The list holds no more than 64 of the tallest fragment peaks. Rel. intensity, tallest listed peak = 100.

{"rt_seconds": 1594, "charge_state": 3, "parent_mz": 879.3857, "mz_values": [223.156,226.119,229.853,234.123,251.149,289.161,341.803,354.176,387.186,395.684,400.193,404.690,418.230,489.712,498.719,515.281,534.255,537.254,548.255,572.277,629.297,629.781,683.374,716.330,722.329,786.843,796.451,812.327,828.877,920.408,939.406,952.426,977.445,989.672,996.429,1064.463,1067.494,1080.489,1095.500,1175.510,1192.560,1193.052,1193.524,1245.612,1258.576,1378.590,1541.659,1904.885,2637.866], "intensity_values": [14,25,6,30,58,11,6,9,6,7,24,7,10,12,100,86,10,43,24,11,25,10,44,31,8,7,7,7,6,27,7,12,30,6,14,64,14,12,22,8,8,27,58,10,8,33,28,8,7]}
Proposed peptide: RQDHPSSMGVYGQESGGFSGPGENR 99%
Mods: none | Chemical formula: C108H162N36O40S | Error: -4.4 ppm | Intensity explained: 59% | From protein: RNA-binding protein EWS (EWSR1, Q01844) | Organism: Homo sapiens | Observed mass: 2635.135 Da | Order taken from the database: R1-D3, P5-S7, G12-Q13, G17-F18, P21-E23, N24-R25
Labelled peaks: y2 (289.16), b7-H2O^2+ (395.68), b3 (400.19), b7^2+ (404.69), b9-H2O^2+ (489.71), b9^2+ (498.72), b4 (537.25), b10^2+ (548.26), y5 (572.28), y6 (629.30), b11^2+ (629.78), y7 (716.33), b13^2+ (722.33), b14^2+ (786.84), y9 (920.41), b8 (939.41), y10 (977.45), b9 (996.43), y11 (1064.46), b10 (1095.50), y12-H2O (1175.51), y12 (1193.52), b11 (1258.58), y14 (1378.59), y15 (1541.66)

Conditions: The biological source of the sample is Homo sapiens. The sample: clinical group: rheumatoid arthritis; material: CD14+ monocytes; treatment: tocilizumab; time: 4 months; method: LC-MS/MS Q Exactive. Fragmentation used: HCD.